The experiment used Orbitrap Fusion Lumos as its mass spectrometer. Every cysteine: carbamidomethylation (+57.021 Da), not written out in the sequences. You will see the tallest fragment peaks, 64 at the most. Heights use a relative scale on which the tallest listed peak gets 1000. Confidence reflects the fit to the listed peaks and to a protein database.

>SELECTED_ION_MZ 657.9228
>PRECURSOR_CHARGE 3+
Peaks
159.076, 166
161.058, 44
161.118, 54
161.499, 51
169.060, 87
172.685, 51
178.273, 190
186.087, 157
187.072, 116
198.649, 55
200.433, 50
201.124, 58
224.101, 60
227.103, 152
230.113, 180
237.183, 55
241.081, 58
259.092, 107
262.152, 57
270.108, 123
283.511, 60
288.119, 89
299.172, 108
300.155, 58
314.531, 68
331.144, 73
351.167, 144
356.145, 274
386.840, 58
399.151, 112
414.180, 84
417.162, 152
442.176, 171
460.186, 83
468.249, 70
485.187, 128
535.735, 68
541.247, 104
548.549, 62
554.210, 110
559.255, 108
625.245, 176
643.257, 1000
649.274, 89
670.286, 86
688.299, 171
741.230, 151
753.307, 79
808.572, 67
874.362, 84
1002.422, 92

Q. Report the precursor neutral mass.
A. 1970.747 Da, where the mass equals 3 times (m/z − 1.00728).

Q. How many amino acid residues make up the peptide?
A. It has 17 residues.

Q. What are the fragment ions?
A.
741.230  y_6
187.072  b_2 +EG
300.155  b_3 +L
460.186  b_4 +C
559.255  b_5 +V
688.299  b_6 +E
874.362  b_8 +EG
1002.422  b_9 +Q
288.119  y_3-H3PO4
417.162  y_4-H3PO4
643.257  y_6-H3PO4
169.060  b_2-H2O
442.176  b_4-H2O
541.247  b_5-H2O
670.286  b_6-H2O
159.076  a_2
186.087  internal GQ
227.103  internal PE
230.113  internal QT
241.081  internal EE-H2O
259.092  internal EE
331.144  internal GLC
356.145  internal PEE
485.187  internal PEEE

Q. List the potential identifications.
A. EGLCVEEGQTQPEEES[+79.9663]A, secure

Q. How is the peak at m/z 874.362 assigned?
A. Ion b_8 is the peak at m/z 874.362: the first 8 residues (EGLCVEEG), charge 1+.

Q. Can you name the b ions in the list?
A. b2, b3, b4, b5, b6, b8 and b9.

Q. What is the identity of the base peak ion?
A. For m/z 643.257, the assignment is y_6-H3PO4: the last 6 residues (PEEESA), charge 1+ after loss of phosphoric acid.

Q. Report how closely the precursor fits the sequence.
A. Theory gives m/z 657.9224; the error is then +0.7 ppm.